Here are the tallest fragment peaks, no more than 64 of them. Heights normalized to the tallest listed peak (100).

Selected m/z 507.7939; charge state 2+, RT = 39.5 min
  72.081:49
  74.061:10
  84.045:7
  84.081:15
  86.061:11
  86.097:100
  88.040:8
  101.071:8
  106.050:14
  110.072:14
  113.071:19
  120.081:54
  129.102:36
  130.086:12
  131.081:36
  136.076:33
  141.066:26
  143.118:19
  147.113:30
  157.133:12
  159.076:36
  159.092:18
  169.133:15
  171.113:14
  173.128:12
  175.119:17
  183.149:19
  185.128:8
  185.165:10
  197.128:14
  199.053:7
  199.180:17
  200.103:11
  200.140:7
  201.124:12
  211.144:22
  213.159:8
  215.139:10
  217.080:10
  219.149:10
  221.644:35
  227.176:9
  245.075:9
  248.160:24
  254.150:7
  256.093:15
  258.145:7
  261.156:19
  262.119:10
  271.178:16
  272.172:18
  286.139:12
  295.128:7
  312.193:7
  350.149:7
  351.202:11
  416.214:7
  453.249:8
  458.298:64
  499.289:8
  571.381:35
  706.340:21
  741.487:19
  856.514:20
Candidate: GTDGLLPLTK, 99%
Calculated mass: 1013.5757 Da
Bond coverage: 6 of 9
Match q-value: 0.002
Protein: Glucose-methanol-choline oxidoreductase N-terminal domain-containing protein (PSYICH_LOCUS8905, A0A9P0CX51)
Protein's organism: Psylliodes chrysocephalus
Observed mass: 1013.573 Da
Termini: one end was not made by the enzyme
Matched peaks:
147.113,y1
248.160,y2
458.298,y4
571.381,y5
741.487,y7
856.514,y8
159.076,b2
129.102,y1-H2O
130.086,y1-NH3
141.066,b2-H2O
256.093,b3-H2O
131.081,a2
286.139,internal DGL
312.193,internal PLT
74.061,immonium T
84.081,immonium K-NH3
86.097,immonium L/I
88.040,immonium D

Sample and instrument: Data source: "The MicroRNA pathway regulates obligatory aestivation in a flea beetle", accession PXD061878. organism=Psylliodes chrysocephalus. Conditions of this sample: material: whole body, adult females (pool of 4). Proteins were digested with trypsin. These are HCD spectra acquired on Q Exactive.